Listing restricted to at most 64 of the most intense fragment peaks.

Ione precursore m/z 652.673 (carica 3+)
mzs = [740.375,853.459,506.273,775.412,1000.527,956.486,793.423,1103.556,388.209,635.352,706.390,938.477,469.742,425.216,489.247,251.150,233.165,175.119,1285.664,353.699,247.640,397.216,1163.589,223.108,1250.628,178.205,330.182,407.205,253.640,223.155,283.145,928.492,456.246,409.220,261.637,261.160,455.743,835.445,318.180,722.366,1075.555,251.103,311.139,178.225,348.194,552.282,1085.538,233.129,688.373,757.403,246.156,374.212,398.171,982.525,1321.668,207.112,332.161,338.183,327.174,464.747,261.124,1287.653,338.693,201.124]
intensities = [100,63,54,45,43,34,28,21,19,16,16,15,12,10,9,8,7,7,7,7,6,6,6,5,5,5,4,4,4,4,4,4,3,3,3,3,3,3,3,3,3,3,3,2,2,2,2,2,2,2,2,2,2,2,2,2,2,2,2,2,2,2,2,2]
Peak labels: 175.119 (y1 +R); 246.156 (y2 +A); 409.220 (y3 +Y); 506.273 (y4 +P); 253.640 (y4(2+)); 327.174 (y5(2+) +F); 740.375 (y6 +S); 853.459 (y7 +L); 1000.527 (y8 +F); 1163.589 (y9 +Y); 1250.628 (y10 +S); 1321.668 (y11 +A); 251.150 (b2 +HI); 338.183 (b3 +S); 425.216 (b4 +S); 261.637 (b5(2+) +P); 635.352 (b6 +L); 318.180 (b6(2+)); 706.390 (b7 +A); 353.699 (b7(2+)); 793.423 (b8 +S); 397.216 (b8(2+)); 956.486 (b9 +Y); 1103.556 (b10 +F); 552.282 (b10(2+)); 489.247 (y4-17); 722.366 (y6-18); 835.445 (y7-18); 982.525 (y8-18); 757.403 (y13-18(2+)); 407.205 (b4-18); 688.373 (b7-18); 775.412 (b8-18); 388.209 (b8-18(2+)); 938.477 (b9-18); 469.742 (b9-18(2+)); 1085.538 (b10-18); 1285.664 (b12-18); 223.155 (a2); 928.492 (a9); 1075.555 (a10); 201.124 (internal-IS); 223.108 (internal-SY-28); 233.129 (internal-PY-28); 233.165 (internal-FL-28); 251.103 (internal-SY); 261.124 (internal-PY); 261.160 (internal-FL); 283.145 (internal-YF-28); 311.139 (internal-YF); 330.182 (internal-FLS-18); 332.161 (internal-SFP); 348.194 (internal-FLS); 398.171 (internal-SYF)
Rank 1: HISSPLASYFLSFPYAR (confidence 99%)
Modified residues: none | Chemical formula: C94H134N22O24 | Calculated monoisotopic mass: 1954.9941 Da | Share of listed intensity explained: 96% | Order taken from the database: H1-I2

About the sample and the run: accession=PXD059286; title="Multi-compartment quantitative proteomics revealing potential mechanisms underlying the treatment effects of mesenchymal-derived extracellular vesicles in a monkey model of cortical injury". The sample was obtained from Macaca mulatta. Conditions of this sample: material: depleted plasma; health: cortical injury of primary motor cortex; time: 14 days after injury (before second infusion). Digestion: trypsin. Spectra from Orbitrap Fusion Lumos, fragmentation method HCD.